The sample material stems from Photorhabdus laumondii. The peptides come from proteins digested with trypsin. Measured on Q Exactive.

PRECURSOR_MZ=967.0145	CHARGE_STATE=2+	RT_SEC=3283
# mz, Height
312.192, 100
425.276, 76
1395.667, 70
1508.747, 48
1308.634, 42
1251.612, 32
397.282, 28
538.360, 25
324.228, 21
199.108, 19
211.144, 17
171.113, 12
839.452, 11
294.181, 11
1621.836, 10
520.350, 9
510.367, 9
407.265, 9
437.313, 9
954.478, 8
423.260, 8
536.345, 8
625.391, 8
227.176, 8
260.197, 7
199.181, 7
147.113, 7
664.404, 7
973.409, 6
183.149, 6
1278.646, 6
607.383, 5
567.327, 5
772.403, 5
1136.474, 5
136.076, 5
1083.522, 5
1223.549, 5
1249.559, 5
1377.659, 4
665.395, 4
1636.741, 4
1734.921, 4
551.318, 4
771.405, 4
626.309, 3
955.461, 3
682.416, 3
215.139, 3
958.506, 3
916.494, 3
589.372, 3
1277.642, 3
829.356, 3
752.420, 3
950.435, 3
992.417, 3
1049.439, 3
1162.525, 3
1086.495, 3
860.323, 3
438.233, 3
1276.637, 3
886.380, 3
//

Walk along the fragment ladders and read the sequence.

With m/z 967.0145 and charge 2+, the precursor has a neutral mass of 1932.014 Da.

y series, C-terminal residue first, counted from water plus a proton (19.018):
y1 147.113: +128.095 = K
y2 260.197: +113.084 = L/I
y3 423.260: +163.063 = Y
y4 536.345: +113.085 = L/I
y6 752.420: +216.075 = perhaps D + T, or E + S (order unknown)
y7 839.452: +87.032 = S
y8 954.478: +115.026 = D
y9 1083.522: +129.044 = E
y11 1251.612: +168.090 = perhaps A + P (order unknown)
y12 1308.634: +57.022 = G
y13 1395.667: +87.033 = S
y14 1508.747: +113.080 = L/I
y15 1621.836: +113.089 = L/I
y16 1734.921: +113.085 = L/I
Subtract the last y ion from the whole peptide (MH+): 198.10 = perhaps P + T (order unknown)

We read the b series from the N-terminus, starting from a proton (1.007):
b2 199.108: +198.101 = perhaps P + T (order unknown)
b3 312.192: +113.084 = L/I
b4 425.276: +113.084 = L/I
b5 538.360: +113.084 = L/I
b6 625.391: +87.031 = S
b7 682.416: +57.025 = G

Putting the steps together: <gap 198.101>LLLSG<gap 168.090>EDS<gap 216.075>LYLK. This is not a full sequence. Each L may be isoleucine.

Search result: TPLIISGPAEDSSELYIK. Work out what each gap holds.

Gap 198.101 -> TP (198.100)
Gap 168.090 -> PA (168.090)
Gap 216.075 -> SE (216.075)
Its calculated mass is 1932.009 Da, and the precursor gives 1932.014.

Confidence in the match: 99%
Peak assignments: 136.076 -> immonium Y | 147.113 -> y1 | 171.113 -> a2 | 183.149 -> int. PL-CO | 199.108 -> b2 | 199.181 -> int. LI-CO | 211.144 -> int. PL | 227.176 -> int. LI | 260.197 -> y2 | 294.181 -> b3-H2O | 312.192 -> b3 | 324.228 -> int. PLI | 397.282 -> a4 | 407.265 -> b4-H2O | 423.260 -> y3 | 425.276 -> b4 | 437.313 -> int. PLII | 510.367 -> a5 | 520.350 -> b5-H2O | 536.345 -> y4 | 538.360 -> b5 | 607.383 -> b6-H2O | 625.391 -> b6 | 626.309 -> y11 2+ | 664.404 -> b7-H2O | 682.416 -> b7 | 752.420 -> y6 | 839.452 -> y7 | 916.494 -> y17 2+ | 954.478 -> y8 | 958.506 -> precursor-NH3 2+ | 1083.522 -> y9 | 1251.612 -> y11 | 1308.634 -> y12 | 1377.659 -> y13-H2O | 1395.667 -> y13 | 1508.747 -> y14 | 1621.836 -> y15 | 1734.921 -> y16